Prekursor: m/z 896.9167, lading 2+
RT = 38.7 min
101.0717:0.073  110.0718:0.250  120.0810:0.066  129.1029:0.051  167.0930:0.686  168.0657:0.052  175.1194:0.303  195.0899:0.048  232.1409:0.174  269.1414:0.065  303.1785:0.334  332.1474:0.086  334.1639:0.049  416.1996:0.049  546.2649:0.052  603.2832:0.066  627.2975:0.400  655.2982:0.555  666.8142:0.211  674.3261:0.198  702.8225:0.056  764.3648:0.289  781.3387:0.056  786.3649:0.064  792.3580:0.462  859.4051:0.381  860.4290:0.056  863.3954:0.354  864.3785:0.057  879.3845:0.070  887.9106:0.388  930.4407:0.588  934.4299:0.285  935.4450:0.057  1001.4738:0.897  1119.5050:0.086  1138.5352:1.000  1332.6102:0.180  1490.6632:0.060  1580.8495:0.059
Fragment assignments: 101.0717 immonium Q | 110.0718 immonium H | 120.0810 immonium F | 175.1194 y1 | 232.1409 y2 | 303.1785 y3 | 332.1474 int. H(cam)H | 546.2649 y5 | 603.2832 y6 | 627.2975 a6 | 655.2982 b6 | 666.8142 y13^2+ | 674.3261 y7 | 764.3648 a7 | 781.3387 b16^2+ | 786.3649 y16-17^2+ | 792.3580 b7 | 859.4051 y9 | 863.3954 b8 | 887.9106 precursor-18^2+ | 930.4407 y10 | 934.4299 b9 | 1001.4738 y11 | 1119.5050 b11 | 1138.5352 y12 | 1332.6102 y13 | 1490.6632 b15
Interpretation: FGQGAH(cam)HAAGQAGNEAGR
Match probability: 90%
Modified residues: carbamidomethylation on H6 | Calculated monoisotopic mass: 1791.8149 Da | Mass error: +2.2 ppm | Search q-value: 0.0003 | Species: Homo sapiens | Order not fixed by the main ion series: F1-A5, G10-Q11, N14-E15

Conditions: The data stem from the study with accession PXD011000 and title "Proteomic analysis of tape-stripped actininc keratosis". The biological material was derived from Homo sapiens. Tape-stripped stratum corneum; RapiGest extraction with sonication and heating, TCEP reduction, iodoacetamide alkylation, trypsin digestion, Oasis HLB desalting; label-free LC-MS/MS on Q Exactive. Proteolytic enzyme: trypsin. Spectra were acquired by HCD fragmentation; the instrument was Q Exactive.